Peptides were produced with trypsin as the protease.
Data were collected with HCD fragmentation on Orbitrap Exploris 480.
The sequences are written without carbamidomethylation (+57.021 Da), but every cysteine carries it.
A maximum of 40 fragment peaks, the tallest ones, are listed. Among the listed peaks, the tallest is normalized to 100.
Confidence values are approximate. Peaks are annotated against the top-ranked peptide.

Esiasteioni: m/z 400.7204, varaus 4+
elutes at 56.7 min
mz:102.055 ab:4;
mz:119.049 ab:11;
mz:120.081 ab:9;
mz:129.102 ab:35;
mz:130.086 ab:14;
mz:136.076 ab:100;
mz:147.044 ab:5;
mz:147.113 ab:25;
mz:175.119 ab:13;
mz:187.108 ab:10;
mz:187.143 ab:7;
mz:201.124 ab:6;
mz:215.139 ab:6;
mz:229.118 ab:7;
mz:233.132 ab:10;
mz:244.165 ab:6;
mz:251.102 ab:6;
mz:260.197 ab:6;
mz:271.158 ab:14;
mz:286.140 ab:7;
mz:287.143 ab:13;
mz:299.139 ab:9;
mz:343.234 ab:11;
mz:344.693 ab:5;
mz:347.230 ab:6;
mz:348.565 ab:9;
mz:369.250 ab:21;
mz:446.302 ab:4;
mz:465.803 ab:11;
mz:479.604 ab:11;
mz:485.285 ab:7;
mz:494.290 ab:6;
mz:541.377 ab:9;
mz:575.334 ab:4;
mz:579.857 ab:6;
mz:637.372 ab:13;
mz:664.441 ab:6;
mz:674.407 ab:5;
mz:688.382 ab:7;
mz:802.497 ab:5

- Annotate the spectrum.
  y1 = 147.113, y2 = 260.197, y3 = 347.230, y4 = 446.302, y5 = 575.334, y6 = 674.407, y7 = 802.497, y8²⁺ = 465.803, y9³⁺ = 348.565, y10²⁺ = 579.857, y11²⁺ = 637.372, y12³⁺ = 479.604, y1-H2O = 129.102, y1-NH3 = 130.086, y4-NH3²⁺ = 215.139, a2 = 299.139, int. VS = 187.108, int. SL = 201.124, int. DI = 229.118, immonium E = 102.055, immonium Y = 136.076

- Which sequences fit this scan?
  YYDDIKKVEVSLK (prob. 0.99)

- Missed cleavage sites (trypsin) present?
  Number missed: 2, directly after K6 and K7.

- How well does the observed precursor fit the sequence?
  The calculated m/z comes out at 400.7212, for an error of -1.9 ppm.